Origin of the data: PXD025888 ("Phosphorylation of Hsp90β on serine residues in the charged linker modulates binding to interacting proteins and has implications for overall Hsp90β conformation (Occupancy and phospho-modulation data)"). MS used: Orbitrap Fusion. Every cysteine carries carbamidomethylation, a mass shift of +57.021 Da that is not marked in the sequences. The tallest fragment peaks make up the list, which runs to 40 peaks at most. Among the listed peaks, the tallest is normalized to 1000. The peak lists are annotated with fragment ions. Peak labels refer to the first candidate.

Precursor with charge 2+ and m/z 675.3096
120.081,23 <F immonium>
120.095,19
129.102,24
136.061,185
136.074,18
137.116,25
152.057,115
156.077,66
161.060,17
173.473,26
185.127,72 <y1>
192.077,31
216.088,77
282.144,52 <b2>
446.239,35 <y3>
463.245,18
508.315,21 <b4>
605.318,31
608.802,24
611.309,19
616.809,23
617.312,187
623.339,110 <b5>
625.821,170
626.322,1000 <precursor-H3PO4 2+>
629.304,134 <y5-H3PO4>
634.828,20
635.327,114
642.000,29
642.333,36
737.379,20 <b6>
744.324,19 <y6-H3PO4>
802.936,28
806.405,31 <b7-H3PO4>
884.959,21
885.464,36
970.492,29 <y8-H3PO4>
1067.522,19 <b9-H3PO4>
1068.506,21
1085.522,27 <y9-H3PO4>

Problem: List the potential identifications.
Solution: R[Label:13C(6)15N(4)]DLIDNS[Phospho]FNR[Label:13C(6)15N(4)]
Reliability: 99%
Runners-up: none close

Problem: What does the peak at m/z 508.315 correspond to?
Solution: The peak at m/z 508.315 belongs to b4, i.e. the first 4 residues (RDLI), charge 1+.

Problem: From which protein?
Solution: pre-rRNA 2'-O-ribose RNA methyltransferase FTSJ3 (FTSJ3, Q8IY81), residues 682 to 691.

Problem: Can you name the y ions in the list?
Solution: y1 and y3.